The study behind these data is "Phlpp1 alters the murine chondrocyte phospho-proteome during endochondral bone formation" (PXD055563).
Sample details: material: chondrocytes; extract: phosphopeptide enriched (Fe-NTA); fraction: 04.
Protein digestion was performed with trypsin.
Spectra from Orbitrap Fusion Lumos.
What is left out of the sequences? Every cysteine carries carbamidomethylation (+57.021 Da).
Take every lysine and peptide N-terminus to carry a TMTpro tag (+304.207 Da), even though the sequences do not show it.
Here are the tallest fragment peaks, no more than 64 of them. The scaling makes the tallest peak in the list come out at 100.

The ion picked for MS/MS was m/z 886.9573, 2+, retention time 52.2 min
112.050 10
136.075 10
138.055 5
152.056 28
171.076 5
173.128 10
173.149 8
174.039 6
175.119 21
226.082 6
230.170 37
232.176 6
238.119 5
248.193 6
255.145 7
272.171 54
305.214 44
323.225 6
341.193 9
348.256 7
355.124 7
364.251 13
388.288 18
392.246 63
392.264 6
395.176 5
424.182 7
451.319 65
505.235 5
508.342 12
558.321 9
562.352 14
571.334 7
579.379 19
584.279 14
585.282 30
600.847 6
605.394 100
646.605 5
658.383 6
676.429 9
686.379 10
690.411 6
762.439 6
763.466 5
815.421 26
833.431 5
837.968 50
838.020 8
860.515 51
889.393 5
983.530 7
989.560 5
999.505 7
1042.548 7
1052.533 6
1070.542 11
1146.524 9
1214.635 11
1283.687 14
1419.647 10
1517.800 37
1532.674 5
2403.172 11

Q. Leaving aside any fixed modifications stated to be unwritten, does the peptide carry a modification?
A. Reportable modification: yes; phosphorylation on S3.

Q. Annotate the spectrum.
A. 451.319 y1 | 508.342 y2 | 605.394 y3 | 676.429 y4 | 763.466 y5 | 860.515 y6 | 989.560 y7 | 392.246 b1 | 1283.687 y10-H3PO4 | 558.321 b3-H3PO4 | 686.379 b4-H3PO4 | 815.421 b5-H3PO4 | 999.505 b7-H3PO4 | 1070.542 b8-H3PO4 | 364.251 a1 | 837.968 precursor-H3PO4^2 | 305.214 tag ion

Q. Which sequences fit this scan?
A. SPS[Phospho]QEPSAPGK
Match probability: 99%

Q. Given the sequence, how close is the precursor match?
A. The calculated value is m/z 886.9574, and the resulting error is -0.1 ppm.